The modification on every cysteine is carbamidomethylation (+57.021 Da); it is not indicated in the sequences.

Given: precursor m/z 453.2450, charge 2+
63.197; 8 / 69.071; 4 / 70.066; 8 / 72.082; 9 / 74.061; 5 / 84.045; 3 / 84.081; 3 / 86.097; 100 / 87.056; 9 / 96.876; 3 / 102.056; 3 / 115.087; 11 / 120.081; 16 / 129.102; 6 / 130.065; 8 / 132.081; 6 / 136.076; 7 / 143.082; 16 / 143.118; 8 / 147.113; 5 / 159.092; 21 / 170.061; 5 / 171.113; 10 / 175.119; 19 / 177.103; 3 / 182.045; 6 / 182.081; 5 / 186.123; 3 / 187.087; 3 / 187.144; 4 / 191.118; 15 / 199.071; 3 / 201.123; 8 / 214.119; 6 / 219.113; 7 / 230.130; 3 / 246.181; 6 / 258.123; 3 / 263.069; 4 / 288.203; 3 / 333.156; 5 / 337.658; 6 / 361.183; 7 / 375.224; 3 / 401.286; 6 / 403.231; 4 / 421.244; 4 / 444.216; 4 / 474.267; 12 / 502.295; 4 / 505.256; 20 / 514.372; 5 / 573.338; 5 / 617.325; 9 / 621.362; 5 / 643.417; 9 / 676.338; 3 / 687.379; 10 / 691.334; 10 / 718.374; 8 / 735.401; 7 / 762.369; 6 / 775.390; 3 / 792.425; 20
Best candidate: AFNVIADR (prob. 98%)
Mods: none | Molecular formula: C40H64N12O12 | Precursor error: -1.3 ppm | Intensity explained: 39% | Cleavages seen: 5 of 7 | Order not shown by the fragments: A1-F2, A6-D7
Marked peaks: y1 (175.119) | y3 (361.183) | y4 (474.267) | y5 (573.338) | y6 (687.379) | b2 (219.113) | b3 (333.156) | a2 (191.118) | immonium V (72.082) | immonium L/I (86.097) | immonium N (87.056) | immonium F (120.081)
Likely also present: IGNFVEVK, 2+, precursor 453.26. Ions: y1 (147.113) | b2 (171.113) | y2 (246.181) | y3 (375.224) | y5 (621.362) | y6 (735.401) | y7 (792.425)

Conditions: Recorded for this sample: organism: Synechococcus; treatment: cyanophage infection. Cleaved with trypsin. The fragmentation method was HCD, and the measurements were made on Q Exactive.